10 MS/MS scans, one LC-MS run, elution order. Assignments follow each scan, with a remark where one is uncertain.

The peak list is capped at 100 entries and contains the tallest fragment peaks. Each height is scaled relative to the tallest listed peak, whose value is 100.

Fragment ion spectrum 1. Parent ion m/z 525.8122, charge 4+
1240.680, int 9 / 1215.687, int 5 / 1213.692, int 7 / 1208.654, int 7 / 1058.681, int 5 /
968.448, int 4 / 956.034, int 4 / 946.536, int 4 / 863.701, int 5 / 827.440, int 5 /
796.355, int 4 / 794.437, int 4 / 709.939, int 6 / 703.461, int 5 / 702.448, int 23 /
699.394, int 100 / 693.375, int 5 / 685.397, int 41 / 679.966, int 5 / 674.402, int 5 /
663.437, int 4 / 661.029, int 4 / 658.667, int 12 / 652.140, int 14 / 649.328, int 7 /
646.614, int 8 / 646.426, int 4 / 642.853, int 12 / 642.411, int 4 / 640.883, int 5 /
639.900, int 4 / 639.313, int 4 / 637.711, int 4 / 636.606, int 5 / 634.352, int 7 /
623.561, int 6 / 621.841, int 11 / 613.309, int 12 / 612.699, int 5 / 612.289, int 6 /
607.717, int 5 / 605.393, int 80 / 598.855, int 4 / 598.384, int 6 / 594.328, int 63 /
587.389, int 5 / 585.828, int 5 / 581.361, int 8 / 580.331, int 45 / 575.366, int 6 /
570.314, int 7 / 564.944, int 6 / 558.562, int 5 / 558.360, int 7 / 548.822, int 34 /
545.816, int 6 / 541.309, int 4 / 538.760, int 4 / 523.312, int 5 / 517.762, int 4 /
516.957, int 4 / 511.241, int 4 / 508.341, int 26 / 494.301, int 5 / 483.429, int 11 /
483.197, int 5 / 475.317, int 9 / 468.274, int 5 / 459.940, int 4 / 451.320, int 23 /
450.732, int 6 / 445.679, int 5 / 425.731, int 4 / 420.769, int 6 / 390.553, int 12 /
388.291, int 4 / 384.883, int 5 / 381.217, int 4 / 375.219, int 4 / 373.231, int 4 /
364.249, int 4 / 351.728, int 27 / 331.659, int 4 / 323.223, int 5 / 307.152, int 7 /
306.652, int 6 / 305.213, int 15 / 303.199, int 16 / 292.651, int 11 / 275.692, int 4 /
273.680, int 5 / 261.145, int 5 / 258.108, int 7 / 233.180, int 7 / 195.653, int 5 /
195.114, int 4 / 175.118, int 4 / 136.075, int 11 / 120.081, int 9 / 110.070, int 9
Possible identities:
1) (tmtpro)-IGTPTRPC(cam)PLPPGK(tmtpro) picked at isotope +1 [99%]
Modifications: a TMTpro tag on the N-terminus, carbamidomethylation on C8 and a TMTpro tag on K14
Elemental formula: C82[13C]14H161N21[15N]4O24S
Matched intensity: 42%
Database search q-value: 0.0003
Annotation:
303.199  y3++
305.213  intact tag
351.728  y4++
451.320  y1
475.317  b2
508.341  y2
511.241  RPC(cam)P internal
558.360  b3-H2O
585.828  b8-NH3++
594.328  b8++
605.393  y3
612.289  PTRPC(cam) internal
634.352  b9-NH3++
642.853  b9++
699.394  b10++
702.448  y4

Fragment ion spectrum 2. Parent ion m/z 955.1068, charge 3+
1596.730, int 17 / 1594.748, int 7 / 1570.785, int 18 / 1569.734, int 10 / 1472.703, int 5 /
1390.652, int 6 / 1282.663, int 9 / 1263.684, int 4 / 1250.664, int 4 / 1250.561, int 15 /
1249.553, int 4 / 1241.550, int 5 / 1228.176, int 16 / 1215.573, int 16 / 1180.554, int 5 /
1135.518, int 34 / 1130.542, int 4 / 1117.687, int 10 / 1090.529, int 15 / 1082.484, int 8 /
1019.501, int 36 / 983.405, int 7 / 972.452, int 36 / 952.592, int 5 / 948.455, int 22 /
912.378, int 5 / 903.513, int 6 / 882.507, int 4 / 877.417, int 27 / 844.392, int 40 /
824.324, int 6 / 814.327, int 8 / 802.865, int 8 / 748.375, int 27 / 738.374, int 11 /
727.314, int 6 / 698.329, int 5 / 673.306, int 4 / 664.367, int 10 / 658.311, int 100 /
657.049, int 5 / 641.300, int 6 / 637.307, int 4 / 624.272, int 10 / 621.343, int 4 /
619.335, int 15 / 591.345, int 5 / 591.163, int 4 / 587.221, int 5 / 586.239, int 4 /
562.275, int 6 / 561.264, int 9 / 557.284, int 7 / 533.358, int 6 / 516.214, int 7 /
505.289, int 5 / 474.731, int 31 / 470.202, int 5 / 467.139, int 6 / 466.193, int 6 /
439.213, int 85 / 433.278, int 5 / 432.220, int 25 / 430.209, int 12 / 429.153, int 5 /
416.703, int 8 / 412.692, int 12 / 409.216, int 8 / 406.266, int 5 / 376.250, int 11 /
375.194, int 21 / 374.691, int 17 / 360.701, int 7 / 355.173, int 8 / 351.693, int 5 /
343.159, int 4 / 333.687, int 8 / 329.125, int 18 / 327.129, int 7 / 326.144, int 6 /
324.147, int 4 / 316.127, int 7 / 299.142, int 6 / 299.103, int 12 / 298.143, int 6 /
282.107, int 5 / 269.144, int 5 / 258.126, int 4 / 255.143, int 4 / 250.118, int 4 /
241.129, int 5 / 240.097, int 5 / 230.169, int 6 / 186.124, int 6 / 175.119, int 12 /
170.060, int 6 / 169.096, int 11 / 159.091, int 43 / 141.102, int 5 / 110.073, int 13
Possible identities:
1) (tmtpro)-AENEEAAAC(cam)PAWERGAWPEGAER picked at isotope +2 [90%]
Modifications: a TMTpro tag on the N-terminus and carbamidomethylation on C9
Elemental formula: C116[13C]7H182N34[15N]2O41S
Matched intensity: 45%
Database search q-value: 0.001
Annotation:
141.102  PA-CO internal
159.091  imm. W
169.096  PA internal
175.119  y1
316.127  WE internal
329.125  AC(cam)P internal
343.159  EAAA internal
355.173  PAW internal
375.194  y3
376.250  b1
432.220  y4
470.202  WPEG internal
505.289  b2
561.264  y5
591.345  a3
619.335  b3
658.311  y6
748.375  b4
844.392  y7
877.417  b5
948.455  b6
972.452  y9
1019.501  b7
1090.529  b8
1250.561  b9
1594.748  y14-NH3

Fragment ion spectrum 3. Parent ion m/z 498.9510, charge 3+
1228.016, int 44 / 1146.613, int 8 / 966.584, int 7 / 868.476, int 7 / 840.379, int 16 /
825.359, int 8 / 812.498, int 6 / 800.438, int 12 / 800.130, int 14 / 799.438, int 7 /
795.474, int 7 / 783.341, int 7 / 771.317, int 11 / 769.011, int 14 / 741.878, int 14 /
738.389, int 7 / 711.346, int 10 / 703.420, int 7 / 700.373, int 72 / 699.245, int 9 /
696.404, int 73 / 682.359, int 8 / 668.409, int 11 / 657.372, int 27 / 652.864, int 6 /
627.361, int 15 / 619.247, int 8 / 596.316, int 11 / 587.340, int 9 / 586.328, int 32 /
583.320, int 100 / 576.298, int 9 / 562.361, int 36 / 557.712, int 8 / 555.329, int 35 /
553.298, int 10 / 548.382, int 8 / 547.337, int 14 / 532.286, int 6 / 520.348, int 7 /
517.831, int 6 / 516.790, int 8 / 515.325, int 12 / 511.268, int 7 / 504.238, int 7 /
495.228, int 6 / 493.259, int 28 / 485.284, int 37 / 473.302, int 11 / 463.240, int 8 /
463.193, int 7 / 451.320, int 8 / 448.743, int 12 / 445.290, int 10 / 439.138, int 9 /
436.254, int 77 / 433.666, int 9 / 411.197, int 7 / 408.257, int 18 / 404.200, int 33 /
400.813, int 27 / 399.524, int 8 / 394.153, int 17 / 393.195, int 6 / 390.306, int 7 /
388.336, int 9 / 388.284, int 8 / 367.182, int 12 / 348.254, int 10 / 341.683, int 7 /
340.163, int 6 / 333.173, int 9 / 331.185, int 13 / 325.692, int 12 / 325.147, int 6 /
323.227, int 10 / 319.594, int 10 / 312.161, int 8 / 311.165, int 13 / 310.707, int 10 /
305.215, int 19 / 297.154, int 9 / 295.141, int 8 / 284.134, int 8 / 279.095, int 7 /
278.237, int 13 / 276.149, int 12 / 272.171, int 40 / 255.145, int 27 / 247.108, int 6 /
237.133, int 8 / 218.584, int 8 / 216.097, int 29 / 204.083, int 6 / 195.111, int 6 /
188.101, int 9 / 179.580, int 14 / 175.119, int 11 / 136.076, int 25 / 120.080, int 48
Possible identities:
1) (tmtpro)-MFIVNTNVPR [99%]
Modifications: a TMTpro tag on the N-terminus
Elemental formula: C61[13C]7H112N16[15N]2O17S
Matched intensity: 40%
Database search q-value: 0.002
Annotation:
120.080  imm. F
175.119  y1
255.145  y2-NH3
272.171  y2
305.215  intact tag
341.683  y6-H2O++
408.257  a1
436.254  b1
485.284  y4
555.329  a2
583.320  b2
586.328  y5
668.409  a3
682.359  y6-H2O
696.404  b3
700.373  y6
795.474  b4
799.438  y7

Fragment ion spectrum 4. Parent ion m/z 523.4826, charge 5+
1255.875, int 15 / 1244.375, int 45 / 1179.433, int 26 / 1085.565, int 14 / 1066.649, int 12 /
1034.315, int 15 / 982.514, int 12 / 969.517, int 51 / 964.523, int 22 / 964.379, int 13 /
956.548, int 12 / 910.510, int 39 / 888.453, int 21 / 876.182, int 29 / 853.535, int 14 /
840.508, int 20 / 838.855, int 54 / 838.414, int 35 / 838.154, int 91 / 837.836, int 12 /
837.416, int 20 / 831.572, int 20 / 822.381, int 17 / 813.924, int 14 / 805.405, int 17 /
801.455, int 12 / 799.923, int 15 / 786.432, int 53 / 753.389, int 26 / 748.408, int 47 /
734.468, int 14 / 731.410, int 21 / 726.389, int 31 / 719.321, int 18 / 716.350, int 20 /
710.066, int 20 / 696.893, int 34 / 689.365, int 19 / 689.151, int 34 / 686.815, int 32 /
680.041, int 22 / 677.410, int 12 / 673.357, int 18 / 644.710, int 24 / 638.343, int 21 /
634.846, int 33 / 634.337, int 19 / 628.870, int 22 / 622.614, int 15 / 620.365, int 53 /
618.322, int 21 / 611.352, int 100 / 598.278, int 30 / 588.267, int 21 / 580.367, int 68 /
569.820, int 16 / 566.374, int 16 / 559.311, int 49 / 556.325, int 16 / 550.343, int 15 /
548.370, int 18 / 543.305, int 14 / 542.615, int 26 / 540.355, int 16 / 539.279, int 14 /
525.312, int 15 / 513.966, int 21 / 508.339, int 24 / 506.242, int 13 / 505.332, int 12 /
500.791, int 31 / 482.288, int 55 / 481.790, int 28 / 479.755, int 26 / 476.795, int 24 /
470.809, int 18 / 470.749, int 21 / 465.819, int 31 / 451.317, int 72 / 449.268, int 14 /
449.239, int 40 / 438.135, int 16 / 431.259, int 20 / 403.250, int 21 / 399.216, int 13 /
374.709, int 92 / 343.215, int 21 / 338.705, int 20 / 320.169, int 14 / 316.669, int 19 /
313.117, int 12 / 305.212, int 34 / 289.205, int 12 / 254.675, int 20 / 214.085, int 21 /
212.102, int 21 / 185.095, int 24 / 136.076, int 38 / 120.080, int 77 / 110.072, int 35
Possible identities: unassigned

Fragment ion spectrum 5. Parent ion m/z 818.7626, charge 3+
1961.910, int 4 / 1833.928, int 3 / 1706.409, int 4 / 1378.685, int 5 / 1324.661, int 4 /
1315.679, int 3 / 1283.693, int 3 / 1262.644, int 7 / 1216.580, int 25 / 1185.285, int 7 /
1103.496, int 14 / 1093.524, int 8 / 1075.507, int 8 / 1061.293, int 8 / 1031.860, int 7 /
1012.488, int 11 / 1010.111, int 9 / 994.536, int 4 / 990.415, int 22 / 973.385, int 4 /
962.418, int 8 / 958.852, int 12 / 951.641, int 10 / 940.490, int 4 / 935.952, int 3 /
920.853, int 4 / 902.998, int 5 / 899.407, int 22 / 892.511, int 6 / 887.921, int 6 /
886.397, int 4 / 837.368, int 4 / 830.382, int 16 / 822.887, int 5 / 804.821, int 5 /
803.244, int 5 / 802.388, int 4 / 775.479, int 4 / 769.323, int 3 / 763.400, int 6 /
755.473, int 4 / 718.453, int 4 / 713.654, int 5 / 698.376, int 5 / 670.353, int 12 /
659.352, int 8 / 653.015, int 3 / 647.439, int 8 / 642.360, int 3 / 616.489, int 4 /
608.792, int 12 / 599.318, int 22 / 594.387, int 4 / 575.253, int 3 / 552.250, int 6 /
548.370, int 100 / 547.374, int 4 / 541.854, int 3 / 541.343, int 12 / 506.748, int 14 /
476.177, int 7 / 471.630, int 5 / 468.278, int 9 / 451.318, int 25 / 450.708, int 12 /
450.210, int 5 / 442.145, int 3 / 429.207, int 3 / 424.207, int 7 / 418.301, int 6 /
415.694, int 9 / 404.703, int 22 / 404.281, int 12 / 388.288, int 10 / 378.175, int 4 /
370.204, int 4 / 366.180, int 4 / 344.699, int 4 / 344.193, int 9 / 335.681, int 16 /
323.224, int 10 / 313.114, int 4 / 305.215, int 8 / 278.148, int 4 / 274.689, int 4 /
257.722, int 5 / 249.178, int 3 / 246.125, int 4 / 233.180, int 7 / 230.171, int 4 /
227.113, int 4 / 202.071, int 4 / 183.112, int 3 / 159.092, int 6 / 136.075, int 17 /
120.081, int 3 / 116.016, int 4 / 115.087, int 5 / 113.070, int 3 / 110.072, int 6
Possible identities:
1) (tmtpro)-YMAC(cam)C(cam)LLYRGDVVPK(tmtpro) picked at isotope +1 [90%]
Modifications: a TMTpro tag on the N-terminus, carbamidomethylation on C4, carbamidomethylation on C5 and a TMTpro tag on K15
Elemental formula: C97[13C]14H179N23[15N]4O28S3
Matched intensity: 37%
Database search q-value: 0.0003
Annotation:
136.075  imm. Y
274.689  y2++
305.215  intact tag
451.318  y1
468.278  b1
548.370  y2
599.318  b2
642.360  a3
647.439  y3
670.353  b3
802.388  a4
830.382  b4
962.418  a5
990.415  b5
1075.507  a6
1103.496  b6
1216.580  b7

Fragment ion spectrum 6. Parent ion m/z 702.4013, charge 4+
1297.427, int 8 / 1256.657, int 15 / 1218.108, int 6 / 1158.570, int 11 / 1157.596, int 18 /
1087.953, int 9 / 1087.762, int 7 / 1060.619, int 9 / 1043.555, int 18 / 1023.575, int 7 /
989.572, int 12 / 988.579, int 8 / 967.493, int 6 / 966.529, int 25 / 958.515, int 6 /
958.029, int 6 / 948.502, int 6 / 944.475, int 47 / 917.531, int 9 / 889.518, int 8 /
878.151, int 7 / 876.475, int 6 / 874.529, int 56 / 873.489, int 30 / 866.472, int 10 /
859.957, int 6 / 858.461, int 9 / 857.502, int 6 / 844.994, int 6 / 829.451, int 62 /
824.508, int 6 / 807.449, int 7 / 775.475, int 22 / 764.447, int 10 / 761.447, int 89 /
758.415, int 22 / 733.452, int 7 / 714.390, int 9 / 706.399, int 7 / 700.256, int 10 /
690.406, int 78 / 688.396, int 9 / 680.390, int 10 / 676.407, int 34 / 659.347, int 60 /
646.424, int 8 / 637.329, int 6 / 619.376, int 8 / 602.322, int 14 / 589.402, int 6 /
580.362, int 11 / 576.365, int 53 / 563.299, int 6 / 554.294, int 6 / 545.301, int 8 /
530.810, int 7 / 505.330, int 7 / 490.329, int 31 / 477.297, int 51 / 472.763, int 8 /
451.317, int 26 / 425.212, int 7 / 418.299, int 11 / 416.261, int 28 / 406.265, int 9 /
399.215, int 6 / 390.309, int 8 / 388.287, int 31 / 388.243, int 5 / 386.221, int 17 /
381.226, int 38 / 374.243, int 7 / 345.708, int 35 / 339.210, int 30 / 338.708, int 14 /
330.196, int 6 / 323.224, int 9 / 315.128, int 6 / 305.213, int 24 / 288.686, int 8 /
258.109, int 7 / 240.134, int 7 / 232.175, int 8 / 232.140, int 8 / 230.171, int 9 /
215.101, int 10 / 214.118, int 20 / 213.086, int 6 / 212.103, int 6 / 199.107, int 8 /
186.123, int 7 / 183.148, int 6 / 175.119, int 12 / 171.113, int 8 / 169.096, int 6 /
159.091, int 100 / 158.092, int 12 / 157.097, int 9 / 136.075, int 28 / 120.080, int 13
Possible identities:
1) (tmtpro)-TAVNALWGK(tmtpro)VNVDAVGGEALGR picked at isotope +1 [99%]
Modifications: a TMTpro tag on the N-terminus and a TMTpro tag on K9
Elemental formula: C112[13C]14H207N31[15N]4O36
Matched intensity: 63%
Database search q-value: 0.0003
Annotation:
157.097  VG internal
158.092  y1-NH3
159.091  imm. W
171.113  AV internal
175.119  y1
186.123  VN-CO internal
214.118  VN internal
215.101  VD internal
232.140  y2
258.109  GEA internal
305.213  intact tag
315.128  GGEA internal
406.265  b1
416.261  y4
477.297  b2
490.329  GK(tmtpro) internal
545.301  y5
576.365  b3
589.402  GK(tmtpro)V internal
602.322  y6
646.424  K(tmtpro)VN internal
659.347  y7
676.407  WGK(tmtpro) internal
690.406  b4
733.452  a5
758.415  y8
761.447  b5
775.475  b9++
829.451  y9
844.994  y14++
857.502  b6-NH3
873.489  y15++
874.529  b6
944.475  y10
958.029  y16-NH3++
966.529  y16++
1043.555  y11
1060.619  b7
1157.596  y12
1256.657  y13

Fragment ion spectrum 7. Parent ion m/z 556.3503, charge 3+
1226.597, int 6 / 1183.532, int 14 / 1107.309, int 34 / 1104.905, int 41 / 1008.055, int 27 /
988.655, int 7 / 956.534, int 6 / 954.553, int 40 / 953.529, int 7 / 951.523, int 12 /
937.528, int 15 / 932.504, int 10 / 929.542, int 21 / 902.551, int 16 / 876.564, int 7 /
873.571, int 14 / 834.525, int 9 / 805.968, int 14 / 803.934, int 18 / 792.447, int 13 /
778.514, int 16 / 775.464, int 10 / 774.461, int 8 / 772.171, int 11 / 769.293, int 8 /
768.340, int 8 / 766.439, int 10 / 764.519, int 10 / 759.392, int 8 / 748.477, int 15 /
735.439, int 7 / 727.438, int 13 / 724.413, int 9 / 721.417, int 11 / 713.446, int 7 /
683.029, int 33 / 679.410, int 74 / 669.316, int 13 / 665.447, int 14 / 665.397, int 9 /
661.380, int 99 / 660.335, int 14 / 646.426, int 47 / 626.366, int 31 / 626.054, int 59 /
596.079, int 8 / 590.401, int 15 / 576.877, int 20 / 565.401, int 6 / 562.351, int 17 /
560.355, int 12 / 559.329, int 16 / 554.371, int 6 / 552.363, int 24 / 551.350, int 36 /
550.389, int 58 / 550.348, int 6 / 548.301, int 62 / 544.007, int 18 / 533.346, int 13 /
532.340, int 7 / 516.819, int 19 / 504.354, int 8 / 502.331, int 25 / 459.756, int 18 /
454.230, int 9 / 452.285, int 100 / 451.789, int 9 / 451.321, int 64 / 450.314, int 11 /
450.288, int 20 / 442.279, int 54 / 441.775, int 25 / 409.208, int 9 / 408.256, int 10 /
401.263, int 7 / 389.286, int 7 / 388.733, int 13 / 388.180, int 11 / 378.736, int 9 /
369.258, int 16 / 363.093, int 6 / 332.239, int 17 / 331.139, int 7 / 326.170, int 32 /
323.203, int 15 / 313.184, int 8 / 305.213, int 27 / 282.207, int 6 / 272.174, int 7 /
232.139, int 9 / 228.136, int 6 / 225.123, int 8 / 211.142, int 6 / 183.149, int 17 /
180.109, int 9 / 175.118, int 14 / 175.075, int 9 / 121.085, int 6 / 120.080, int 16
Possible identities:
1) (tmtpro)-FVQPLDLVK(tmtpro) [99%]
Modifications: a TMTpro tag on the N-terminus and a TMTpro tag on K9
Elemental formula: C67[13C]14H133N13[15N]4O19
Matched intensity: 26%
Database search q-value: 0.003
Annotation:
120.080  imm. F
305.213  intact tag
326.170  PLD internal
332.239  y3++
451.321  y1
452.285  b1
454.230  QPLD internal
533.346  b2-H2O
550.348  precursor-H2O+++
550.389  y2
551.350  b2
679.410  b3
778.514  y4
873.571  y5-H2O
988.655  y6

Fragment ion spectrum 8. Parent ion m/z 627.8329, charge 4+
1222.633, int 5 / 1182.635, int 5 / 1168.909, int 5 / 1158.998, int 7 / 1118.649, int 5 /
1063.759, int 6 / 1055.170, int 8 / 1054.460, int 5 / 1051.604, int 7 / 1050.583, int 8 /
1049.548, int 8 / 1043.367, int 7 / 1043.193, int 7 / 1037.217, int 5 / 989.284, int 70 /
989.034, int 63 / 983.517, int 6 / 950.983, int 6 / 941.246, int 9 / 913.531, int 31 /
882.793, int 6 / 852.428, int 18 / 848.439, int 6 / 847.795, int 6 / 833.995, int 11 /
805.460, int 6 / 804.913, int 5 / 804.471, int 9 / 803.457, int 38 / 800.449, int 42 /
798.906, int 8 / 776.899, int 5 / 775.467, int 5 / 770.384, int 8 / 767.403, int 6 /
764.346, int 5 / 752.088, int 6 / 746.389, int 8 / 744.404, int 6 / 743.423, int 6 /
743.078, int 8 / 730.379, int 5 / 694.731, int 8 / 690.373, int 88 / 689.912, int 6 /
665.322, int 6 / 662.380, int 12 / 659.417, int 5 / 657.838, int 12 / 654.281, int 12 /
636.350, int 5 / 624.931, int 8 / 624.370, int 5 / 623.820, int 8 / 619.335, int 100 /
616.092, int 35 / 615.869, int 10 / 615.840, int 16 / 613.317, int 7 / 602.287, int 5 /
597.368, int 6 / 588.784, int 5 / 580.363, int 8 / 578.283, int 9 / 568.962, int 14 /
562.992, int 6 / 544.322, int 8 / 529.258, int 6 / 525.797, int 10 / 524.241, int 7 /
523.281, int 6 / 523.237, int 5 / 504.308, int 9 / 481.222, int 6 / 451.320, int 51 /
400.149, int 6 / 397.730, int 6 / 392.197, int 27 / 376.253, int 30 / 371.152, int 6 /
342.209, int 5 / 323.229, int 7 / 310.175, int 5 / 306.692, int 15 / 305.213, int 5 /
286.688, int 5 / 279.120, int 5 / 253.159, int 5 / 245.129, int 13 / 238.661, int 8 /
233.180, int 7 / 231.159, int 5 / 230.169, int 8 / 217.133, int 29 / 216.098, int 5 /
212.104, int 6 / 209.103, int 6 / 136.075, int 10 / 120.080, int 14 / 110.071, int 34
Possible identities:
1) (tmtpro)-AQDALPFFMMHLGYEK(tmtpro) picked at isotope +2 [99%]
Modifications: a TMTpro tag on the N-terminus and a TMTpro tag on K16
Elemental formula: C104[13C]14H178N22[15N]4O29S2
Matched intensity: 46%
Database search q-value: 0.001
Annotation:
110.071  imm. H
120.080  imm. F
136.075  imm. Y
305.213  intact tag
376.253  b1
392.197  PFF internal
400.149  MMH internal
451.320  y1
504.308  b2
523.237  PFFM internal
524.241  PFFM internal 13C
525.797  y6++
580.363  y2
619.335  b3
654.281  PFFMM internal
662.380  a4
690.373  b4
730.379  y9++
743.423  y3
775.467  a5
800.449  y4
803.457  b5
852.428  y11++
913.531  y5
1050.583  y6

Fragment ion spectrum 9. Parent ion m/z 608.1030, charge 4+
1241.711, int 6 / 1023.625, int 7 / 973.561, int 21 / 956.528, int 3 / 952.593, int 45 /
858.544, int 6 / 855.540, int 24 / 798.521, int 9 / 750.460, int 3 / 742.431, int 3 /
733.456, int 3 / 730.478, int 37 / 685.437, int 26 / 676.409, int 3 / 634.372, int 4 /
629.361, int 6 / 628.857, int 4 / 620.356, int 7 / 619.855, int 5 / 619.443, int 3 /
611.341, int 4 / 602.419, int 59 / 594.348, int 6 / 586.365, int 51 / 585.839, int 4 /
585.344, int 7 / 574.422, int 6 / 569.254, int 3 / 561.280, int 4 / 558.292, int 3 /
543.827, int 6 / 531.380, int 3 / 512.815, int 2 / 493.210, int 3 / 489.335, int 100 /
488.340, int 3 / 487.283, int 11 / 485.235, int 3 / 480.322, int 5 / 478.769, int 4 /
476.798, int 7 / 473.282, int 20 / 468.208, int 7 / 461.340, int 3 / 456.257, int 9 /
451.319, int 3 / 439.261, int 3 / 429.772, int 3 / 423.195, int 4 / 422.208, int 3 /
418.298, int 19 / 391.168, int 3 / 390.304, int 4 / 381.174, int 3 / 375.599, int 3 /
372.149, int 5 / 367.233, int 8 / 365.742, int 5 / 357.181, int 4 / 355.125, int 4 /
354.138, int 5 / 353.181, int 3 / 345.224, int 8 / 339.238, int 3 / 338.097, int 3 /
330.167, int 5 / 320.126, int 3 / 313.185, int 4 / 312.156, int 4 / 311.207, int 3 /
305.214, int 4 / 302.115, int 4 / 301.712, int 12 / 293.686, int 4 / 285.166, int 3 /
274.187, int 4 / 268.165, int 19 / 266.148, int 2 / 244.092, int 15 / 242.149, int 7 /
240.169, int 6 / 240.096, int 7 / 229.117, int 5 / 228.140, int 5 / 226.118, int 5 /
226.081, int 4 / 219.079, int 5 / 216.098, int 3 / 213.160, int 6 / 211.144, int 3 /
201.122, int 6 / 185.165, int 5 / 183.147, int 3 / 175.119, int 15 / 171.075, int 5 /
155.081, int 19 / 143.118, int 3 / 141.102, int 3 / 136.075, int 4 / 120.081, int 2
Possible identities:
1) (tmtpro)-LALQQDLTSMAPGLVIQAVR picked at isotope +1 [99%]
Modifications: a TMTpro tag on the N-terminus
Elemental formula: C101[13C]7H187N27[15N]2O31S
Matched intensity: 72%
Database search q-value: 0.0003
Annotation:
155.081  PG internal
175.119  y1
185.165  LV-CO internal
201.122  DL-CO internal
213.160  LV internal
216.098  QD-CO internal
219.079  SM internal
226.118  APG internal
229.117  DL internal
242.149  LQ internal
244.092  QD internal
268.165  PGL internal
274.187  y2
293.686  y5++
302.115  TSM-H2O internal
305.214  intact tag
312.156  DLT-H2O internal
313.185  ALQ internal
320.126  TSM internal
330.167  DLT internal
345.224  y3
367.233  PGLV internal
372.149  QQD internal
390.304  a1
418.298  b1
456.257  y4-NH3
461.340  a2
473.282  y4
476.798  y9++
485.235  LQQD internal
489.335  b2
574.422  a3
586.365  y5
602.419  b3
685.437  y6
730.478  b4
798.521  y7
855.540  y8
952.593  y9
956.528  b6-NH3
973.561  b6
1023.625  y10
1241.711  y12

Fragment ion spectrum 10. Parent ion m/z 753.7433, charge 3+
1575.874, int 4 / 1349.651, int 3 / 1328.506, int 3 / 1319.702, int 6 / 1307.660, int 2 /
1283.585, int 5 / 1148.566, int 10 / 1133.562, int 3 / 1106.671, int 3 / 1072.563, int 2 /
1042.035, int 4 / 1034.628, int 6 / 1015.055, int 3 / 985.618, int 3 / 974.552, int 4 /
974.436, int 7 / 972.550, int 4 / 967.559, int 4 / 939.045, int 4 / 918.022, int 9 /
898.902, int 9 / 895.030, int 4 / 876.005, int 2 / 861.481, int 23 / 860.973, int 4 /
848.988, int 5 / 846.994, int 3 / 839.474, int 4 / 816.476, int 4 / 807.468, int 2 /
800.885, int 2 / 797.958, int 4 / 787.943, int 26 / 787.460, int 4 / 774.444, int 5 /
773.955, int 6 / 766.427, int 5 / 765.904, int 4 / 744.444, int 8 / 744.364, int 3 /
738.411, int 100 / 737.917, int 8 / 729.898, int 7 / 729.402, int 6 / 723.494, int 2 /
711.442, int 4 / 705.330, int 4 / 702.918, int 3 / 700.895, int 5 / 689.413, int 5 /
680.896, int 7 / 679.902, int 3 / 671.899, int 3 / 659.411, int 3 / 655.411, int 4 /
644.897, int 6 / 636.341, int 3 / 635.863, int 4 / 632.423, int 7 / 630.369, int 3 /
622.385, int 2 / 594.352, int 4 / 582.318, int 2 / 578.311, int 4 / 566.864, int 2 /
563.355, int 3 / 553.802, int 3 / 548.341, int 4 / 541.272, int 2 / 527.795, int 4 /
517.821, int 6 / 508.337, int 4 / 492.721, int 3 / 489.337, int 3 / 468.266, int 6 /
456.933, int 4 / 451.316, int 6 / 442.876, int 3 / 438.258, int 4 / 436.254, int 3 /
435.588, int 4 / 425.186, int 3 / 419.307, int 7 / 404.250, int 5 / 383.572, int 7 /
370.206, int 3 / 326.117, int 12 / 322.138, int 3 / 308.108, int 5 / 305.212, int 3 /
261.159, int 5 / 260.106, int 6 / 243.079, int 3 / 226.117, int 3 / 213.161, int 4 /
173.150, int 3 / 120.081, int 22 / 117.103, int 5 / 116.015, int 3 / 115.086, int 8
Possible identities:
1) (tmtpro)-LRPLSYPQTDVFLVC(cam)F [99%]
Modifications: a TMTpro tag on the N-terminus and carbamidomethylation on C15
Elemental formula: C100[13C]7H164N22[15N]2O27S
Matched intensity: 44%
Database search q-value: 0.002
Annotation:
120.081  imm. F
213.161  LV internal
226.117  PQ internal
260.106  VC(cam) internal
261.159  FL internal
305.212  intact tag
308.108  y2-H2O
326.117  y2
425.186  y3
517.821  b6++
630.369  b8++
671.899  b9-H2O++
680.896  b9++
729.402  b10-H2O++
729.898  b10-NH3++
738.411  b10++
787.943  b11++
861.481  b12++
918.022  b13++
967.559  b14++
1034.628  b6

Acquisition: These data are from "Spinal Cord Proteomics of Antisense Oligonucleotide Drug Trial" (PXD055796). The sample derives from Homo sapiens. Conditions of this sample: run type: fraction series; material: spinal cord tissue; extract: high-pH reversed-phase peptide fraction; fraction: 25. The proteins had been digested by trypsin. Fragmentation by HCD; spectra measured on Orbitrap Astral.